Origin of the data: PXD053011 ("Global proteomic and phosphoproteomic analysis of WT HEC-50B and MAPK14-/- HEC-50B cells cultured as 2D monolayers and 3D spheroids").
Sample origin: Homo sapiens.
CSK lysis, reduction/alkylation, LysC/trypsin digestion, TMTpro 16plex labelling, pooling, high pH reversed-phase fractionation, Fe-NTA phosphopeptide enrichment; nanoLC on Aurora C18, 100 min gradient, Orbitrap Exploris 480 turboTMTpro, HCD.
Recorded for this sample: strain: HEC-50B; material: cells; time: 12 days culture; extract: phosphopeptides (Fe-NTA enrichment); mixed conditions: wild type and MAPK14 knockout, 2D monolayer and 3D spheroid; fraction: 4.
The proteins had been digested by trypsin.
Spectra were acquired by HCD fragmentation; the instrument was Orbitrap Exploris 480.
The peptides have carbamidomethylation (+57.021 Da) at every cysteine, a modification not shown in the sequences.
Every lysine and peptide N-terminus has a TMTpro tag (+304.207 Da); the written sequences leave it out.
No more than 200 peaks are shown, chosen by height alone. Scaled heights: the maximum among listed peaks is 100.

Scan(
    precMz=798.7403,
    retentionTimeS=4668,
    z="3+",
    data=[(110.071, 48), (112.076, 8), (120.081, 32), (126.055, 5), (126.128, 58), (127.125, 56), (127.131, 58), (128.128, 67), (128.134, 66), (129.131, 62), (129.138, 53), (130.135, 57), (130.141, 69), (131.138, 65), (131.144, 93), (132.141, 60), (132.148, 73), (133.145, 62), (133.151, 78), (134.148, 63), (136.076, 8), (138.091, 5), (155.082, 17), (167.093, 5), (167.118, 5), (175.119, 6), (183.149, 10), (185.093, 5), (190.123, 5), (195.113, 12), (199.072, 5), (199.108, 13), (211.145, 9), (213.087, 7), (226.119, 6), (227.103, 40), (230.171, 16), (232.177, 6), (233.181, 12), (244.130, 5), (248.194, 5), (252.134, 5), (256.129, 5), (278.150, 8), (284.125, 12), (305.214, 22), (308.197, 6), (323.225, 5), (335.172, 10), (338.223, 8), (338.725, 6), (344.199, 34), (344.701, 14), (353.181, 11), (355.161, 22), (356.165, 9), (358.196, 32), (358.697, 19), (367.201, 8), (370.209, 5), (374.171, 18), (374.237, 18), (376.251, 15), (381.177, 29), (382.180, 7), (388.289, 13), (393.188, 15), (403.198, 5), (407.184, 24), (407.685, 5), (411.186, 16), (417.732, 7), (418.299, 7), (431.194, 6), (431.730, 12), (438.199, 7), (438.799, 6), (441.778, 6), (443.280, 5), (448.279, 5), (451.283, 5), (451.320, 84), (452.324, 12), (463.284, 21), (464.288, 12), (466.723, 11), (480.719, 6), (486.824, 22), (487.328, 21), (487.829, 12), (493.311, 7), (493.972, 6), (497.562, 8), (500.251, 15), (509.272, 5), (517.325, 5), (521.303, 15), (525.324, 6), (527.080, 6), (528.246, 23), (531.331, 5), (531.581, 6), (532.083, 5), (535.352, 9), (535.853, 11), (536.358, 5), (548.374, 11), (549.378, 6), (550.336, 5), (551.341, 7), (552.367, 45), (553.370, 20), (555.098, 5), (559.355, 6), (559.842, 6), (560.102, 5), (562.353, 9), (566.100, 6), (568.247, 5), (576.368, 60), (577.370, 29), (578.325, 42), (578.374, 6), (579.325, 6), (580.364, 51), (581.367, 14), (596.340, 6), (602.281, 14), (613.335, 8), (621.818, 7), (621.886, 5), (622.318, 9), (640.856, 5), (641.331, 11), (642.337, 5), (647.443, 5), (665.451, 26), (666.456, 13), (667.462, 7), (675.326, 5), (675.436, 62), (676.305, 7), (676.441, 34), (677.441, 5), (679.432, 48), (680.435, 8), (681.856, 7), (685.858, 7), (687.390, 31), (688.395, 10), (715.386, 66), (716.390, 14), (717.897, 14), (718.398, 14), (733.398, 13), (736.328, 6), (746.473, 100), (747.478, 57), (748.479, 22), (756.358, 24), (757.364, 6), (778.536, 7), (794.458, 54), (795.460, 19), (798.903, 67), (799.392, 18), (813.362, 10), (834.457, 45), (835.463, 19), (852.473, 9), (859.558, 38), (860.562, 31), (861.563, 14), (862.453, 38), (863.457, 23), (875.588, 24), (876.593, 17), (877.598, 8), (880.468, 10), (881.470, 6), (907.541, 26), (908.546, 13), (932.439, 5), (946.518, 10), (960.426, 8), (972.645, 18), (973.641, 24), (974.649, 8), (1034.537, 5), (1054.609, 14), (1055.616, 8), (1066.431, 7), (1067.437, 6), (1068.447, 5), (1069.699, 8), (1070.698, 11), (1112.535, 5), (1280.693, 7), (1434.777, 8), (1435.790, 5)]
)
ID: S[Phospho]FGHFPGPEFLDVEK - 0.99
Calculated mass: 2393.1954 Da
Precursor error: +1.5 ppm
Explained intensity: 53%
Cleavages seen: 10 of 14
Taxon: Homo sapiens
Peak annotations:
110.07,immonium H
120.08,immonium F
126.13,reporter
127.13,reporter
127.13,reporter
128.13,reporter
128.13,reporter
129.13,reporter
129.14,reporter
130.14,reporter
130.14,reporter
131.14,reporter
131.14,reporter
132.14,reporter
132.15,reporter
133.15,reporter
133.15,reporter
134.15,reporter
252.13,int(PGP)
284.13,int(GPE)
305.21,tag ion
358.20,b4-H3PO4^2+
358.70,b4-H3PO4^2+ isotope
374.17,int(PEF)
381.18,int(PGPE)
382.18,int(PGPE) isotope
407.18,b4^2+
407.69,b4^2+ isotope
431.19,int(GPEF)
431.73,b5-H3PO4^2+
451.32,y1
452.32,y1 isotope
480.72,b5^2+
521.30,b2-H3PO4
528.25,int(PGPEF)
562.35,y2-H2O
578.33,b3-H3PO4
579.33,b3-H3PO4 isotope
580.36,y2
581.37,y2 isotope
602.28,int(PEFLD)
621.82,b9-H3PO4^2+
622.32,b9-H3PO4^2+ isotope
640.86,y8^2+
641.33,int(PGPEFL)
642.34,int(PGPEFL) isotope
676.31,b3
679.43,y3
680.44,y3 isotope
715.39,b4-H3PO4
716.39,b4-H3PO4 isotope
717.90,y10^2+
718.40,y10^2+ isotope
794.46,y4
795.46,y4 isotope
813.36,b4
862.45,b5-H3PO4
863.46,b5-H3PO4 isotope
907.54,y5
908.55,y5 isotope
932.44,a5
960.43,b5
1054.61,y6
1055.62,y6 isotope
1280.69,y8
1434.78,y10
1435.79,y10 isotope